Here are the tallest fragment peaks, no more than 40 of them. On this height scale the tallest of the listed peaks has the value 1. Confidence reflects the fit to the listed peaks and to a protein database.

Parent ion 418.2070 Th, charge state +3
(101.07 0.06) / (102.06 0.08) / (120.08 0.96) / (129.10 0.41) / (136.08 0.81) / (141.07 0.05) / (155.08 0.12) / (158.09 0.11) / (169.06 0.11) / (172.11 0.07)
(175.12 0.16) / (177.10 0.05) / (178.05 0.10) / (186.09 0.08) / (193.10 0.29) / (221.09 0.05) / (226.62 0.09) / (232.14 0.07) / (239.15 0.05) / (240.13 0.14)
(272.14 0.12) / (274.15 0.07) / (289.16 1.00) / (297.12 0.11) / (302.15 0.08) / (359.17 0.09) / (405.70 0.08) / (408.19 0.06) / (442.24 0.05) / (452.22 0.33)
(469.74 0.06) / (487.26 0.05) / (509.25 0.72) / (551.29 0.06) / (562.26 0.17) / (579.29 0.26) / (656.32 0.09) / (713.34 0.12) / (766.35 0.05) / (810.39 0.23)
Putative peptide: EGQKPGFGYGGR - confident
PTMs: none
Chemical formula: C55H81N17O17
Precursor error: -0.4 ppm
Matched intensity: 82%
Cleavages seen: 9 of 11
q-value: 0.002
Stretches of unproven order: E1-Q3
Marked peaks: y1 at 175.12, y2 at 232.14, y3 at 289.16, y4 at 452.22, y4++ at 226.62, y5 at 509.25, y6 at 656.32, y7 at 713.34, y8 at 810.39, y8++ at 405.70, y9++ at 469.74, y1-NH3 at 158.09, y3-NH3 at 272.14, b2-H2O at 169.06, b3-H2O at 297.12, b6-H2O at 579.29, a1 at 102.06, internal-PG at 155.08, internal-GQ at 186.09, internal-GY-CO at 193.10, internal-GY at 221.09, internal-PGF at 302.15, internal-PGFG at 359.17, imm Q at 101.07, imm F at 120.08, imm Y at 136.08

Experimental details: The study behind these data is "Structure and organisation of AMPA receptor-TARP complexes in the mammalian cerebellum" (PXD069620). The origin of the sample is Sus scrofa domesticus. Native AMPA receptor complexes were purified from pig cerebellar synaptosomes with a GluA4-selective nanobody and analysed by label-free semi-quantitative proteomics to define core subunit and auxiliary subunit (TARP) composition. Triplicate purifications compared digitonin solubilisation, solubilisation with LMNG, and digitonin solubilisation after immunodepletion of GluA2. Peptides were produced with trypsin as the protease. Acquired on Q Exactive Plus with HCD.